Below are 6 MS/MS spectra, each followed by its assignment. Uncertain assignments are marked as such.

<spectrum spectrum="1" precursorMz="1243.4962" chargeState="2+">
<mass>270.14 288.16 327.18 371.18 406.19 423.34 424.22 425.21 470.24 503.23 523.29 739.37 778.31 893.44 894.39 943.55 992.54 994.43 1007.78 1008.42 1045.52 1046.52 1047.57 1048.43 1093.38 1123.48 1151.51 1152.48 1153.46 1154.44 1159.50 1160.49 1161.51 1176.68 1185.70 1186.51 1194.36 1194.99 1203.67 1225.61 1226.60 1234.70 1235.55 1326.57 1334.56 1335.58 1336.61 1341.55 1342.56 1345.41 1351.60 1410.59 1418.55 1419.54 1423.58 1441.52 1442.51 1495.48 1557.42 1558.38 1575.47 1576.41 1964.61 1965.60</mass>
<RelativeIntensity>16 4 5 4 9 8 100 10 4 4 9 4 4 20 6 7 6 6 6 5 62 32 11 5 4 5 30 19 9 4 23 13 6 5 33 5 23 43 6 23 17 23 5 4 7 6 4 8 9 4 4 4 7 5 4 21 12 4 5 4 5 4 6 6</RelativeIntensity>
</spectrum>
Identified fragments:
- 270.14: y2
- 327.18: y3
- 424.22: y4
- 523.29: y5
- 739.37: y7
- 893.44: y9
- 994.43: y10
- 1123.48: y11
- 992.54: y18(2+)
- 503.23: b4
- 406.19: y4-18
- 778.31: y8-18
- 943.55: y18-98(2+)
- 1093.38: b9-98
- 1345.41: b11-18
- 1495.48: b13-98
- 1575.47: b13-18
- 1964.61: b18-98
- 1194.99: precursor-98(2+)
- 1234.70: precursor-18(2+)
- 425.21: y4 13C
- 894.39: y9 13C
- 1965.60: b18-98 13C
Candidates, best first:
#1 EEDEPEER(+10)S(ph)GDETPGSEVPGDK(+8) | probable, 95%
Mass error: +0.2 ppm; Cleavages seen: 9 of 21; Source protein: Heterogeneous nuclear ribonucleoprotein U-like protein 2 (HNRNPUL2, Q1KMD3); Protein's organism: Homo sapiens

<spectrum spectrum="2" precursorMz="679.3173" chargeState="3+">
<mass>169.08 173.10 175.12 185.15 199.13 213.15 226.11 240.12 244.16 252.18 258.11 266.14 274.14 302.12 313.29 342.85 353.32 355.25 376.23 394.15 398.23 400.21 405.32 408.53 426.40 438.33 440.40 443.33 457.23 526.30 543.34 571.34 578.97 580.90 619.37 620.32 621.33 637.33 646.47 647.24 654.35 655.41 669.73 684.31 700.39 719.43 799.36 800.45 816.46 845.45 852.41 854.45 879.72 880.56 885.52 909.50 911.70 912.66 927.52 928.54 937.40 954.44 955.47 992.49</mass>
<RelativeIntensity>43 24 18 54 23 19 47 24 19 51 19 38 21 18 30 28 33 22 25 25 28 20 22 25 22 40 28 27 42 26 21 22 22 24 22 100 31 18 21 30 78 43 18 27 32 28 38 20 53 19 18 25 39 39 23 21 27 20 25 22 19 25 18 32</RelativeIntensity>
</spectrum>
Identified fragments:
- 226.11: y2
- 313.29: y3
- 400.21: y4
- 457.23: y5
- 620.32: y6
- 719.43: y7
- 816.46: y8
- 398.23: b3
- 526.30: b4
- 654.35: b5
- 376.23: b6(2+)
- 440.40: b7(2+)
- 885.52: y9-98
- 443.33: y9-98(2+)
- 637.33: b5-17
- 621.33: y6 13C
- 655.41: b5 13C
Candidates, best first:
#1 FIHQQPQSSS(ph)PVYGSSAK(+8) | favoured, 75%
#2 FIHQQPQS(ph)SSPVYGSSAK(+8) | outside chance, 15%
#3 FIHQQPQSS(ph)SPVYGSSAK(+8) | outside chance, 10%
The fragments leave the site open.
Source protein: Paxillin (PXN, P49023); Protein's organism: Homo sapiens

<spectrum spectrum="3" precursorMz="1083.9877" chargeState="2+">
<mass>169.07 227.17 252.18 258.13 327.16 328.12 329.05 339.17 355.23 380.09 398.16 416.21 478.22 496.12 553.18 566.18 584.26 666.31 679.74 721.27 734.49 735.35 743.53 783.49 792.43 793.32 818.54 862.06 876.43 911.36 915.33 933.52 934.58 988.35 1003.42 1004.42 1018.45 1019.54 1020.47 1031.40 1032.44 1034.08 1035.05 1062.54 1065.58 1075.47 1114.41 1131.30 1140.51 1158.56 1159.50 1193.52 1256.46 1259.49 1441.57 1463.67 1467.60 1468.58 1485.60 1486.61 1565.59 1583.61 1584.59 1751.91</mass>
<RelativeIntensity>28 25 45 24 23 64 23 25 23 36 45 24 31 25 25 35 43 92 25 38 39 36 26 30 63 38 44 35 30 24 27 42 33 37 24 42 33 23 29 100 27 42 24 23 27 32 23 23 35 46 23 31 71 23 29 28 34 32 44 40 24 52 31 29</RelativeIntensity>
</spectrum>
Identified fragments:
- 252.18: y2
- 339.17: y3
- 666.31: y6
- 1031.40: y9
- 1159.50: y10
- 1256.46: y11
- 679.74: y12(2+)
- 1486.61: y13
- 1583.61: y14
- 792.43: y14(2+)
- 1751.91: y16
- 876.43: y16(2+)
- 258.13: b3
- 416.21: b5
- 584.26: b7
- 911.36: b10
- 933.52: y9-98
- 1158.56: y11-98
- 1259.49: y12-98
- 1485.60: y14-98
- 1565.59: y14-18
- 743.53: y14-98(2+)
- 783.49: y14-18(2+)
- 169.07: b2-18
- 398.16: b5-18
- 566.18: b7-18
- 1032.44: y9 13C
- 1584.59: y14 13C
Candidates, best first:
#1 EGAASPAPETPQPTS(ph)PETSPK(+8) | probable, 95%
Mass error: -0.0 ppm; Cleavages seen: 11 of 20; Source protein: Coiled-coil domain-containing protein 9 (CCDC9, Q9Y3X0); Protein's organism: Homo sapiens

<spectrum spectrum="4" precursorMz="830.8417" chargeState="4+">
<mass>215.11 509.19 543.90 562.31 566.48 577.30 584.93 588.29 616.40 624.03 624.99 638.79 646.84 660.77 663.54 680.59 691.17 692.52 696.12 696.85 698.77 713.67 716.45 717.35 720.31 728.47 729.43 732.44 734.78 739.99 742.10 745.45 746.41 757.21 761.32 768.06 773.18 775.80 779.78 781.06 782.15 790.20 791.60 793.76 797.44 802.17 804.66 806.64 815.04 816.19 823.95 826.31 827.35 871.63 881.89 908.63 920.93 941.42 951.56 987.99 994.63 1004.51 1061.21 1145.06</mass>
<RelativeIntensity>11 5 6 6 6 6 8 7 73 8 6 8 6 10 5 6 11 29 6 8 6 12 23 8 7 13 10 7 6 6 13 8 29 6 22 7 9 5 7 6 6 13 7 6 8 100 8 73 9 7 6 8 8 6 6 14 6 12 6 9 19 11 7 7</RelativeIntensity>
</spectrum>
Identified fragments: none made
Candidates, best first: unassigned

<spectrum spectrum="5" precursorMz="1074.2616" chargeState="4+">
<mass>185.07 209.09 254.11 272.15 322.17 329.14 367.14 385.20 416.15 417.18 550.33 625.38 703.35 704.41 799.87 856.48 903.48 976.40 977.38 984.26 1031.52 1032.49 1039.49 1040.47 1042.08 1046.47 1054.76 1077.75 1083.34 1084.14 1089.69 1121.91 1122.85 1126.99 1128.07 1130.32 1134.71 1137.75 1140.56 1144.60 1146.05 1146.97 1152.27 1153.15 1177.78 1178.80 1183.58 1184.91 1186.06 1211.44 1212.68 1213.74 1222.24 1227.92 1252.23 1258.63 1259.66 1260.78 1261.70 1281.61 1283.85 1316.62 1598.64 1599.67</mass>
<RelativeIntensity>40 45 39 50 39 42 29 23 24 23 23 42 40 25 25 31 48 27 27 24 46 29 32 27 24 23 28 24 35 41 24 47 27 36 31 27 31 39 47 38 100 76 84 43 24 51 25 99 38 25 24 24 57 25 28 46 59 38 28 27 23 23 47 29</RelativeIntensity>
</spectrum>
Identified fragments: none made
Candidates, best first: unknown

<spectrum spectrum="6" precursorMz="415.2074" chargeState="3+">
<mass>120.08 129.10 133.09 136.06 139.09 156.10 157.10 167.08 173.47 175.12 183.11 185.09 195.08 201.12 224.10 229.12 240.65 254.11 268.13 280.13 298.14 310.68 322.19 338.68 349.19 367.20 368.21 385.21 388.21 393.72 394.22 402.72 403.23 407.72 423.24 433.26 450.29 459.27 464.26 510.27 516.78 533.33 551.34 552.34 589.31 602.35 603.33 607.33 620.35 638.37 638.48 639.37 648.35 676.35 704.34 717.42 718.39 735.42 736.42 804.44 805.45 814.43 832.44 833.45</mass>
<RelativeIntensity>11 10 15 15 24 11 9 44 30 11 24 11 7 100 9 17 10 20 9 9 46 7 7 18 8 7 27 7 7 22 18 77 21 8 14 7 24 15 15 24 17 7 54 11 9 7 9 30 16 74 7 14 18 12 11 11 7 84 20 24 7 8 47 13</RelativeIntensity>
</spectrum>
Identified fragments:
- 450.29: y3
- 551.34: y4
- 638.37: y5
- 735.42: y6
- 368.21: y6(2+)
- 229.12: b2
- 129.10: y1-18
- 433.26: y3-17
- 533.33: y4-18
- 310.68: y5-18(2+)
- 717.42: y6-18
- 804.44: y7-98
- 402.72: y7-98(2+)
- 459.27: y8-98(2+)
- 516.78: y9-98(2+)
- 298.14: b6-98(2+)
- 201.12: a2
- 120.08: immonium F
- 552.34: y4 13C
- 736.42: y6 13C
- 805.45: y7-98 13C
Candidates, best first:
#1 IDIS(ph)PSTFRK | secure, 99%
Mass error: -0.5 ppm; Cleavages seen: 5 of 9; Source protein: Thyroid hormone receptor-associated protein 3 (THRAP3, Q9Y2W1); Protein's organism: Homo sapiens

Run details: The sample was prepared from Homo sapiens. Note that the instrument was Orbitrap Fusion. Fragment masses are of low resolution, good to about 0.5 m/z.